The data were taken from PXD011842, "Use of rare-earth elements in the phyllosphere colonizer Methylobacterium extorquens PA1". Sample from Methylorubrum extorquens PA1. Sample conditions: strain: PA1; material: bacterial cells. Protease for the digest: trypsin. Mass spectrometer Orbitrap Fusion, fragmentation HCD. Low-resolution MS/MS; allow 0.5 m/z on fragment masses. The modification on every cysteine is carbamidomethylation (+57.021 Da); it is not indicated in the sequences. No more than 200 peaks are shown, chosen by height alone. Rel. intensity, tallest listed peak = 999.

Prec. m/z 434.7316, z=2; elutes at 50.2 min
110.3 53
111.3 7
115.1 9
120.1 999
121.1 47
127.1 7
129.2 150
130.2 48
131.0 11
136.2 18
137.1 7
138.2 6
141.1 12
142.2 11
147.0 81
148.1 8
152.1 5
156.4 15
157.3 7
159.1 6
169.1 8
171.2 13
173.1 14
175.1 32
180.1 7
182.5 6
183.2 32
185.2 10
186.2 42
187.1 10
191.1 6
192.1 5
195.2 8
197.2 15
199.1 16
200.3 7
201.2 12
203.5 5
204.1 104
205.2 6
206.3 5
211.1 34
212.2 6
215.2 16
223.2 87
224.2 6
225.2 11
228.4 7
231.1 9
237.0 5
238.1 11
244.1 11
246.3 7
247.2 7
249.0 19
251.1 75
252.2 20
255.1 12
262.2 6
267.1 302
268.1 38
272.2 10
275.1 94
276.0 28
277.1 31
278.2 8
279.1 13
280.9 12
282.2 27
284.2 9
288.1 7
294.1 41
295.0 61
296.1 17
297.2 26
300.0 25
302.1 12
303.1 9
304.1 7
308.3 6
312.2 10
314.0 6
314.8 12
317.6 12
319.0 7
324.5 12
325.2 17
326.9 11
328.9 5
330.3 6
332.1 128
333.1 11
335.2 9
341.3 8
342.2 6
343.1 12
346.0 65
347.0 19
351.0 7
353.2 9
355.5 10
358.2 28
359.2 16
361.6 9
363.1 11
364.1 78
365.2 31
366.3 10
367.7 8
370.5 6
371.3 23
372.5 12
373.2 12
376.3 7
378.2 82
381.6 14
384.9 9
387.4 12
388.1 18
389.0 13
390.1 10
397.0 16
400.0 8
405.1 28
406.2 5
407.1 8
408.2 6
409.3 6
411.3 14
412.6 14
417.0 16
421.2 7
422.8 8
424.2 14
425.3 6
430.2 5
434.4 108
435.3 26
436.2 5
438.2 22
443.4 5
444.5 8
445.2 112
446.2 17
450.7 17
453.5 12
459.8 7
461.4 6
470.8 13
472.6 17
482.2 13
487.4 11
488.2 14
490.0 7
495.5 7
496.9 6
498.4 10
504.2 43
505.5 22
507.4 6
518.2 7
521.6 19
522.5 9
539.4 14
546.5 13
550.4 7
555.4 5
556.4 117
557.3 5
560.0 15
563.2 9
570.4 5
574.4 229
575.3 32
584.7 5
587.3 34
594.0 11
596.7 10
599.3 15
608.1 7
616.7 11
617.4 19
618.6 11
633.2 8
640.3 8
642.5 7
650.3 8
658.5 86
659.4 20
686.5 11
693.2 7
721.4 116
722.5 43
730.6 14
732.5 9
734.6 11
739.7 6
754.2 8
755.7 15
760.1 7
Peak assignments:
ion	m/z
y1 +K	147.0
y2 +G	204.1
y3 +A	275.1
y4 +G	332.1
y5 +L	445.2
y5 2+	223.2
y6 +E	574.4
y7 +F	721.4
b2 +FF	295.0
y2-H2O	186.2
y6-H2O	556.4
b2-H2O	277.1
a2	267.1
y5 13C	446.2
y6-H2O 13C	557.3
y6 13C	575.3
Putative peptide: FFELGAGK
Probability correct: 99%
Mods: none; Calculated monoisotopic mass: 867.4491 Da; Matched intensity: 29%; Backbone bonds with an ion: 7 of 7; Protein: Malonyl CoA-acyl carrier protein transacylase (fabD, A0AAX3WK24); Precursor neutral mass: 867.449 Da; Residues the ladder does not order: none